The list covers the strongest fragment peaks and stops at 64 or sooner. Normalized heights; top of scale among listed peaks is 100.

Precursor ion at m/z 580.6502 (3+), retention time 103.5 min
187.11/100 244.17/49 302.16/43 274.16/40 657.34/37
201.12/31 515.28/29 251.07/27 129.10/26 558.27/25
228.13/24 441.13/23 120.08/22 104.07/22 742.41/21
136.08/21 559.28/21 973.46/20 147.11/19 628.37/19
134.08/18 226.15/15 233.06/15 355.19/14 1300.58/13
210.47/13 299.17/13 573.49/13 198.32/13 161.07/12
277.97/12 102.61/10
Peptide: (cam)-MIAGQVLDINLAAEPK
Probability: 75%
Other candidates: anything else (25%)
Fragment ions: 147.11 = y1, 244.17 = y2, 187.11 = y3(2+), 515.28 = y5, 628.37 = y6, 742.41 = y7, 302.16 = b2, 558.27 = b5, 657.34 = b6, 129.10 = y1-18, 226.15 = y2-18, 355.19 = y3-18, 161.07 = a1, 274.16 = a2, 228.13 = internal QV, 299.17 = internal NLA

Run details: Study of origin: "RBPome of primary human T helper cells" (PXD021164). The origin of the sample is Homo sapiens. The sample: material: induced regulatory CD4+ T cells; treatment: UV crosslinking; extract: oligo-dT RNA interactome capture eluate, RNase treated. Cleavage enzyme: trypsin. The measurements used Q Exactive HF as the mass spectrometer and HCD for fragmentation.